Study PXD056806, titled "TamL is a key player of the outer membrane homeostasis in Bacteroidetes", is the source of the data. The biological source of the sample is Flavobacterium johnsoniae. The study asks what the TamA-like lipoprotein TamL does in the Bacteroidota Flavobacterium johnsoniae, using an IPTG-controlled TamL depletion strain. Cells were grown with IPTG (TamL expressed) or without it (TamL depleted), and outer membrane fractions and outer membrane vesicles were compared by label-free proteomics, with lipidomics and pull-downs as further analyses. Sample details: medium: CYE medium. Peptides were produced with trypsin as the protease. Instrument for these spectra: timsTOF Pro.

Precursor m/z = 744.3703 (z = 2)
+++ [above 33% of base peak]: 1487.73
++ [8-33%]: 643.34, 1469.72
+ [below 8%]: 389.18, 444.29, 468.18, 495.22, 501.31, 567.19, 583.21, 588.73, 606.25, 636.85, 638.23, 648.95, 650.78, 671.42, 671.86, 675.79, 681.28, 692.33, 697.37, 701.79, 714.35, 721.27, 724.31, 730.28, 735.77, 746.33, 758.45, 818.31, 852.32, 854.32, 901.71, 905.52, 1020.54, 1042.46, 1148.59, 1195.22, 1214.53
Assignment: SDHQDFSGIGAVVR (firm, 99%)
Modifications: none; Chemical formula: C63H98N20O22; Calculated monoisotopic mass: 1486.7165 Da; Error: +6.4 ppm; Share of listed intensity explained: 76%; From protein: Susd and RagB outer membrane lipoprotein (SAMN05444388_10227, A0A1M5IBB6); Species: Flavobacterium johnsoniae; Neutral mass: 1486.726 Da; Residues whose order the peaks leave open: S1-D2, G8-I9, A11-V12, V13-R14
Ion assignments: 444.29: y4, 501.31: y5, 671.42: y7, 758.45: y8, 905.52: y9, 1020.54: y10, 1148.59: y11, 643.34: y12^2, 468.18: b4, 583.21: b5, 730.28: b6, 1214.53: b12, 692.33: y13-NH3^2, 1487.73: p